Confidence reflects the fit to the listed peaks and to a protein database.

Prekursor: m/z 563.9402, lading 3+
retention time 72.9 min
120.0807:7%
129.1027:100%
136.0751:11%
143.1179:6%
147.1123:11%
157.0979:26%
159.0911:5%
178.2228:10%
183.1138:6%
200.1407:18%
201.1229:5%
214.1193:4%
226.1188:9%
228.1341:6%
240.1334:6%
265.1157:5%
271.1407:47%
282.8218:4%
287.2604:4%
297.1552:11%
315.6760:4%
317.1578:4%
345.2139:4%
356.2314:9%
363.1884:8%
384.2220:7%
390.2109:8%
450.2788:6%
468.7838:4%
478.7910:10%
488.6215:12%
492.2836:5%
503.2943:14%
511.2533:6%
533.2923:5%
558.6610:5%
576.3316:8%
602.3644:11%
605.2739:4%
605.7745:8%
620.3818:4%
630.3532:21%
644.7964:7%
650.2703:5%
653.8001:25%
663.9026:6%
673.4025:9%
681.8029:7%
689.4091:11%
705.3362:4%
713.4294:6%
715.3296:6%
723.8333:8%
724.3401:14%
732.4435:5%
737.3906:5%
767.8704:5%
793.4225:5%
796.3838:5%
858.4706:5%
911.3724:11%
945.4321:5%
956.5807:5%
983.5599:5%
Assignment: GVNLPGAAVDLPAVSEK and an iron(III) ion in place of three protons (+52.911 Da), position not fixed by the fragments
Chance of being right: 90%
Protein's organism: Mus musculus
Interpreted peaks: 129.1027 [a2+], 271.1407 [b3+], 157.0979 [b2+], 653.8001 [y13++], 630.3532 [y6+], 200.1407 [int NL-CO], 911.3724 [y8+], 147.1123 [y1+], 297.1552 [int PGAA], 356.2314 [a4+], 226.1188 [int PGA], 363.1884 [y3+], 384.2220 [b4+], 644.7964 [y13-H2O++], 228.1341 [int NL], 533.2923 [y5+], 605.2739 [y12++], 214.1193 [int VN], 315.6760 [y6++]

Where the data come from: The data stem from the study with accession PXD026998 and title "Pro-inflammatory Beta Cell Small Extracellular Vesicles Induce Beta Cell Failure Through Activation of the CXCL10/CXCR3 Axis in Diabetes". Sample: Mus musculus. The sample was digested using trypsin. Instrument = Orbitrap Fusion Lumos; fragmentation = HCD.